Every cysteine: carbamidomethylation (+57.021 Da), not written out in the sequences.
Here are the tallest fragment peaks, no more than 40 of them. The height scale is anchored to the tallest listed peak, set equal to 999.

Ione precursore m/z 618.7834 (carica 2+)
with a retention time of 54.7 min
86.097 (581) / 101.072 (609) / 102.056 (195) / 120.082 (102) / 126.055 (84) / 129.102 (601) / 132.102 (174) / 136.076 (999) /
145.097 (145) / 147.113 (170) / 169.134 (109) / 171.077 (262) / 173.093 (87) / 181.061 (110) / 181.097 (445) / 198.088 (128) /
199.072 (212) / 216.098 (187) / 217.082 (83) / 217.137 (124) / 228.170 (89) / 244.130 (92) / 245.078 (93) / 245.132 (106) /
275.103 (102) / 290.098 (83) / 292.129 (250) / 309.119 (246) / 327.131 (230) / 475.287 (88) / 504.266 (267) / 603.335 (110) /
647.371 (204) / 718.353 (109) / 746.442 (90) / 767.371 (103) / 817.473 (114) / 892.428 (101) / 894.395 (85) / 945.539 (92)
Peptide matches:
#1 ESQSSDVKDEL - 0.99
Elemental formula: C49H81N13O24
Monoisotopic mass: 1235.5517 Da
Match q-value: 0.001
Stretches of unproven order: E1-S2, S4-D6, K8-E10
Peak labels:
ion	m/z
y1 +L	132.102
y4 +KDE	504.266
y5 +V	603.335
y8 +SSD	892.428
b2 +ES	217.082
b2-H2O	199.072
b3-H2O	327.131
a1	102.056
internal SSD	290.098
imm(L/I)	86.097
imm(Q)	101.072

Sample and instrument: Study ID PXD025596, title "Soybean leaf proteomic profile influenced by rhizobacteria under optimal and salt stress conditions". The sample is from Glycine max. Protein digestion was performed with trypsin. Spectrometer: Q Exactive HF.